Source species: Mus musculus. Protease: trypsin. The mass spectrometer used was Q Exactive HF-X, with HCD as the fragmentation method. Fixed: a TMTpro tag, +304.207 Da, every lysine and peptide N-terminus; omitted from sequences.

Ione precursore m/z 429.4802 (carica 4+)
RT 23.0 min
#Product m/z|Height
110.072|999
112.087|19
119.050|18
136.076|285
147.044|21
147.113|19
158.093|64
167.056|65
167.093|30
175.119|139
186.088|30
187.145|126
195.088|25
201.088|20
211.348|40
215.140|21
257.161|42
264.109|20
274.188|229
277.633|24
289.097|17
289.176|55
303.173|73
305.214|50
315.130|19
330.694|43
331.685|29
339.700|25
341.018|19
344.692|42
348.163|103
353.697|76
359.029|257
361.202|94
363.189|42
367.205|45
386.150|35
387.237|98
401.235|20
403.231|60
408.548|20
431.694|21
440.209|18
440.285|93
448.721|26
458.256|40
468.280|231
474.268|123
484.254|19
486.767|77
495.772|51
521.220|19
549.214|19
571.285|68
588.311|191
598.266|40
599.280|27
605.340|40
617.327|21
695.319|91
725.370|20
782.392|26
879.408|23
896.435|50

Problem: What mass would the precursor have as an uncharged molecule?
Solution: 1713.892 Da, from (m/z − 1.00728) × 4.

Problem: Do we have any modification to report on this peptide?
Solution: No.

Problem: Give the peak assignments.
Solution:
  175.119 y1 +R
  274.188 y2 +V
  403.231 y3 +E
  474.268 y4 +A
  588.311 y5 +N
  725.370 y6 +H
  363.189 y6²⁺
  782.392 y7 +G
  896.435 y8 +N
  448.721 y8²⁺
  468.280 b1 +Y
  605.340 b2 +H
  303.173 b2²⁺
  353.697 b3²⁺ +T
  495.772 b6²⁺ +ING
  158.093 y1-NH3
  257.161 y2-NH3
  571.285 y5-NH3
  879.408 y8-NH3
  440.209 y8-NH3²⁺
  344.692 b3-H2O²⁺
  401.235 b4-H2O²⁺
  458.256 b5-H2O²⁺
  486.767 b6-H2O²⁺
  440.285 a1
  167.093 internal GH-CO
  186.088 internal NA
  187.145 internal TI-CO
  195.088 internal GH
  201.088 internal AE
  215.140 internal TI
  315.130 internal NAE
  110.072 Imm-H
  112.087 Imm-R-NH3
  136.076 Imm-Y
  305.214 intact tag

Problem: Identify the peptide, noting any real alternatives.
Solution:
#1 YHTINGHNAEVR: very strong, 99%

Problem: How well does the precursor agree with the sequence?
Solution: Against the calculated m/z of 429.4791, the error is +2.6 ppm.

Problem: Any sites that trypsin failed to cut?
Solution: The peptide contains none.